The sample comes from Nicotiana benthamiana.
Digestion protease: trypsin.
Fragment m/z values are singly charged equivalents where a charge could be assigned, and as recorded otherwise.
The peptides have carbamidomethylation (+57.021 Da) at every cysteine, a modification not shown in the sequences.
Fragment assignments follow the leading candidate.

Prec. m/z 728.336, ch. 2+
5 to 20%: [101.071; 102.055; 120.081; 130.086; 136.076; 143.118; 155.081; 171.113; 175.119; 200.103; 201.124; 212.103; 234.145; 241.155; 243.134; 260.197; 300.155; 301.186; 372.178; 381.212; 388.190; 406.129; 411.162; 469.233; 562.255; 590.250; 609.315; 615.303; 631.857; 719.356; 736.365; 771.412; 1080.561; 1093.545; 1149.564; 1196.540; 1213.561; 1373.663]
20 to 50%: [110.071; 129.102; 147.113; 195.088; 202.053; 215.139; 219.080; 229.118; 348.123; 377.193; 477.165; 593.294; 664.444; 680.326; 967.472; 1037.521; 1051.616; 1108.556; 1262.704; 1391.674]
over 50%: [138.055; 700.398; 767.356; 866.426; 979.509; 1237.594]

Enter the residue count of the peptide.
13 residues long.

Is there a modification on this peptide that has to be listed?
Yes, the peptide is modified: oxidation on M2.

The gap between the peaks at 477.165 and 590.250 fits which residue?
Gap: 113.085 | Match: leucine or isoleucine (L/I) | Residue mass: 113.084

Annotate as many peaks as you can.
147.11 [y1] | 234.15 [y2] | 381.21 [y3] | 593.29 [y5] | 680.33 [y6] | 767.36 [y7] | 866.43 [y8] | 979.51 [y9] | 1108.56 [y10] | 1237.59 [y11] | 219.08 [b2] | 348.12 [b3] | 477.17 [b4] | 590.25 [b5] | 129.10 [y1-H2O] | 130.09 [y1-NH3] | 155.08 [b2-CH4SO] | 562.26 [a5] | 215.14 [int. EL-CO] | 243.13 [int. EL] | 372.18 [int. EEL] | 406.13 [int. M[+15.9949]EE] | 102.06 [immonium E] | 120.08 [immonium F]

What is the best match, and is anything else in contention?
AM[+15.9949]EELVSSPDFSK - very high

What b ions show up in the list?
b2, b3, b4 and b5.

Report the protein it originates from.
Uncharacterized protein LOC104231999 isoform X1 (LOC104231999, A0A1U7WXR4, Nicotiana sylvestris), residues 438 to 450; number of other genes with the same peptide: 1.

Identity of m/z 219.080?
The ion observed at m/z 219.080 is b2. It represents the first 2 residues (AM), charge 1+.